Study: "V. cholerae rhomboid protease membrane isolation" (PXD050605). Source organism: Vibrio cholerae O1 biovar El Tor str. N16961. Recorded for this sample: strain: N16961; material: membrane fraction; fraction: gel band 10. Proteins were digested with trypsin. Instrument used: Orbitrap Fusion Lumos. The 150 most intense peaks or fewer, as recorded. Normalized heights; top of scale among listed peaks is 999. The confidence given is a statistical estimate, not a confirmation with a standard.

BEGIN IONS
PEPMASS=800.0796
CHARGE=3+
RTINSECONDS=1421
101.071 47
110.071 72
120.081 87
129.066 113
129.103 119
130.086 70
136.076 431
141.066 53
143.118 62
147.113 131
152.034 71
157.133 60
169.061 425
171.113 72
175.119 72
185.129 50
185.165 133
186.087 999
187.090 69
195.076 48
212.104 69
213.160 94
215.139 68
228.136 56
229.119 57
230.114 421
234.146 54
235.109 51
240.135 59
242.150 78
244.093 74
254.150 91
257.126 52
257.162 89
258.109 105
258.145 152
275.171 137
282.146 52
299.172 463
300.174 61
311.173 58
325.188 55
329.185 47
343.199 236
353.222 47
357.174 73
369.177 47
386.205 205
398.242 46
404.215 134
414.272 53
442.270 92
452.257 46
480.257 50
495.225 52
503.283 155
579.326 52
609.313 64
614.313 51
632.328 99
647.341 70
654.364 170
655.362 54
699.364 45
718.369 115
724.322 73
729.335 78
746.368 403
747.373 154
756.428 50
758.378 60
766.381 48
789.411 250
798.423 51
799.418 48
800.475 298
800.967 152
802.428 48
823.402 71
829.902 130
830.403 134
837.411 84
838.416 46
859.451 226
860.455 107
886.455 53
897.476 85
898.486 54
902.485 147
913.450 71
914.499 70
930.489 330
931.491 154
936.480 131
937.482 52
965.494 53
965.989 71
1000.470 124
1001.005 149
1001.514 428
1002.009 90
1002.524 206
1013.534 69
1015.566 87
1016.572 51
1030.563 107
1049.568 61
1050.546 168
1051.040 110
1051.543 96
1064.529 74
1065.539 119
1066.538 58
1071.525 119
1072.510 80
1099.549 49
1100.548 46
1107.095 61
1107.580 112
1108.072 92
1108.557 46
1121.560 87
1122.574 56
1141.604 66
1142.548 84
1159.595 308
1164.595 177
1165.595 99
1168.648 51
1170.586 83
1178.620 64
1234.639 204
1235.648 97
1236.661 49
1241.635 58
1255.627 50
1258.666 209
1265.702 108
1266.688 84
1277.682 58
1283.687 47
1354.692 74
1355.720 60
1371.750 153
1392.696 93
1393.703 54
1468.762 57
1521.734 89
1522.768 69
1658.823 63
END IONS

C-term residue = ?
Lysine (K).

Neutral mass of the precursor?
First m/z − 1.00728, then × 3: 2397.217 Da.

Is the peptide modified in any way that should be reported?
No reportable modification.

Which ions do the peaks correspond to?
y1 at 147.113 | y2 at 275.171 | y3 at 404.215 | y4 at 503.283 | y5 at 632.328 | y6 at 746.368 | y7 at 859.451 | y8 at 930.489 | y9 at 1001.514 | y10 at 1164.595 | y11 at 1277.682 | y12 at 1392.696 | y13 at 1521.734 | y14 at 1658.823 | y14++ at 829.902 | y15++ at 886.455 | y17++ at 965.494 | y18++ at 1001.005 | y19++ at 1050.546 | y20++ at 1107.095 | b2 at 186.087 | b3 at 299.172 | b4 at 398.242 | b11 at 1121.560 | b12 at 1234.639 | b13++ at 699.364 | b14 at 1468.762 | y1-H2O at 129.103 | y1-NH3 at 130.086 | y2-H2O at 257.162 | y2-NH3 at 258.145 | y3-H2O at 386.205 | y5-H2O at 614.313 | y6-NH3 at 729.335 | y8-NH3 at 913.450 | b2-NH3 at 169.061 | b3-NH3 at 282.146 | b5-NH3 at 452.257 | b12-NH3++ at 609.313 | b15-NH3 at 1522.768 | internal VA-CO at 143.118 | internal AI-CO at 157.133 | internal VA at 171.113 | internal AI at 185.129 | internal LV-CO at 185.165 | internal LV at 213.160 | internal IN at 228.136 | internal DL at 229.119 | internal YA at 235.109 | internal QL at 242.150 | internal NE at 244.093 | internal EQ at 258.109 | internal VASA at 329.185 | internal INE at 357.174 | Q immonium at 101.071 | H immonium at 110.071 | Y immonium at 136.076 | b2 isotope at 187.090 | b3 isotope at 300.174 | y6 isotope at 747.373 | y14++ isotope at 830.403 | y7 isotope at 860.455 | y8 isotope at 931.491 | y17++ isotope at 965.989 | y9 isotope at 1002.524 | y19++ isotope at 1051.040 | y19++ 2nd isotope at 1051.543 | y10 isotope at 1165.595 | b12 isotope at 1235.648 | b12 2nd isotope at 1236.661 | y12 isotope at 1393.703

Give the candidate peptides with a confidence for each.
GQLVASAIHEDLYAAINEVEQK
Match confidence: very strong, 99%
Could also be: none
Probably co-isolated: TQLVEQIAANADISK (2+, m/z 800.93): b2 at 230.114 | y2 at 234.146 | b3 at 343.199 | b4 at 442.270 | y6 at 647.341 | y7 at 718.369 | y8 at 789.411 | y11 at 1159.595 | y12 at 1258.666 | y13 at 1371.750